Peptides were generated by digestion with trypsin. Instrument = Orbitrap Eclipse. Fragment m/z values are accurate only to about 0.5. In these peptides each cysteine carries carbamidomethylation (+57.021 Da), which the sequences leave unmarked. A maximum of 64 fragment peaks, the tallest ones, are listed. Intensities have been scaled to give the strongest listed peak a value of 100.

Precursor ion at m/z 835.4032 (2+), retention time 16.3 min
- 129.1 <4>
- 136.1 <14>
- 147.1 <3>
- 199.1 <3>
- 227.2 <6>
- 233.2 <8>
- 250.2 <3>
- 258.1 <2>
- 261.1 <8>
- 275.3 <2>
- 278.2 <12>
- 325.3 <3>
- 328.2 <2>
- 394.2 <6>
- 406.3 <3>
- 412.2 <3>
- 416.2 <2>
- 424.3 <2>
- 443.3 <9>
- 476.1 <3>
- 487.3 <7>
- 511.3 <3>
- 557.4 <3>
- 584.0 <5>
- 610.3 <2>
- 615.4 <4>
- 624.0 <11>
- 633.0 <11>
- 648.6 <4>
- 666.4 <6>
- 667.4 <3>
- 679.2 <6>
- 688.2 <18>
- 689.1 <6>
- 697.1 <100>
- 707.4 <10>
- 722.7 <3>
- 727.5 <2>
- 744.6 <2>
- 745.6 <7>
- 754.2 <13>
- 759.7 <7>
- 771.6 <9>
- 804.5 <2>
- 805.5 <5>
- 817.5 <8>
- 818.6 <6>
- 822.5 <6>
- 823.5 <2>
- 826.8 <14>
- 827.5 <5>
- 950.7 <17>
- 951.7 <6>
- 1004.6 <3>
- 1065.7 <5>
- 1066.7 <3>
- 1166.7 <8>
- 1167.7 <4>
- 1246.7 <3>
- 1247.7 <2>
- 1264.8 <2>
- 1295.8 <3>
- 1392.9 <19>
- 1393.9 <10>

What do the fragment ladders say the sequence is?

Precursor: m/z 835.4032; charge: 2+; neutral mass: 1668.792 Da.

Stepping through the y ions from the C-terminus, beginning from water plus a proton (19.018):
y1 147.1: +128.1 = K/Q
y2 275.3: +128.2 = K/Q
y3 406.3: +131.0 = M
y5 666.4: +260.1 = a gap that fits E + M, or F + L/I, or L/I + M(+15.99), or P + Y (order open)
y6 822.5: +156.1 = R
y7 950.7: +128.2 = K/Q
y8 1065.7: +115.0 = D
y9 1166.7: +101.0 = T
y10 1295.8: +129.1 = E
y11 1392.9: +97.1 = P
From the final y ion to the full peptide (MH+): 276.9 = a gap that fits N + Y (order open)

With a proton (1.007) as the starting point, the b ladder from the N-terminus reads:
b2 278.2: +277.2 = a gap that fits N + Y (order open)
b ion 1004.6: +726.4 = an open gap
b ion 1264.8: +260.2 = a gap that fits E + M, or F + L/I, or L/I + M(+15.99), or P + Y (order open)
Whole peptide (MH+, less water) minus the last b ion: 387.0 = an open gap

Together the steps give {277.2}PETD(K/Q)R{260.2}M(K/Q)(K/Q), with each open stretch written as its mass.

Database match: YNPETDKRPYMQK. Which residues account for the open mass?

- YN: calculated 277.106, observed 277.2
- PY: calculated 260.116, observed 260.2
Calculated mass 1668.793 Da; observed 1668.792 Da.

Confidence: near certain
Annotation: 129.1 -> y1-H2O | 147.1 -> y1 | 250.2 -> a2 | 261.1 -> b2-NH3 | 275.3 -> y2 | 278.2 -> b2 | 406.3 -> y3 | 476.1 -> y7++ | 487.3 -> b4-NH3 | 584.0 -> y9++ | 624.0 -> b10-H2O++ | 633.0 -> b10++ | 666.4 -> y5 | 667.4 -> y5 isotope | 688.2 -> y11-H2O++ | 697.1 -> y11++ | 754.2 -> y12++ | 804.5 -> y6-H2O | 805.5 -> y6-NH3 | 822.5 -> y6 | 823.5 -> y6 isotope | 826.8 -> p-H2O++ | 950.7 -> y7 | 951.7 -> y7 isotope | 1004.6 -> b8 | 1065.7 -> y8 | 1066.7 -> y8 isotope | 1166.7 -> y9 | 1167.7 -> y9 isotope | 1246.7 -> b10-H2O | 1264.8 -> b10 | 1295.8 -> y10 | 1392.9 -> y11 | 1393.9 -> y11 isotope